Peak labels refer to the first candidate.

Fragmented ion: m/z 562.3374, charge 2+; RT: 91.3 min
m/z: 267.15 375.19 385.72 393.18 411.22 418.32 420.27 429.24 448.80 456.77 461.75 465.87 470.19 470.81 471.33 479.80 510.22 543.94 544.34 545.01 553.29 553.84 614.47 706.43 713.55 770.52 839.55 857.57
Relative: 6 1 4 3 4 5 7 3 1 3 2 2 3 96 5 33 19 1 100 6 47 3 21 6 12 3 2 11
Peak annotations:
| m/z | ion |
|---|---|
| 267.15 | y2 +TF |
| 411.22 | y4 +GS |
| 510.22 | y5 +V |
| 706.43 | y7 +PV |
| 418.32 | b1 +[+304.2071]-L |
| 614.47 | b3 +PV |
| 713.55 | b4 +V |
| 770.52 | b5 +G |
| 857.57 | b6 +S |
| 393.18 | y4-H2O |
| 839.55 | b6-H2O |
| 553.29 | precursor-H2O++ |
Candidates:
  [+304.2071]-LPVVGSTF - 0.99
Mods: a TMTpro tag on the N-terminus | Molecular formula: C47[13C]7H87N9[15N]2O14 | Backbone bonds with an ion: 5 of 7 | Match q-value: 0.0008 | Organism: Streptomyces formicae | Termini: one end was not made by the enzyme

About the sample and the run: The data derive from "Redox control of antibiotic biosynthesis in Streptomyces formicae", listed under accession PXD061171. The biological source of the sample is Streptomyces formicae. Experimental condition: material: whole-cell biomass; medium: SFM agar; time: 5 days growth. Digested with trypsin. Instrument: Orbitrap Eclipse (fragmentation by CID). Expect fragment mass errors of up to 0.5 m/z.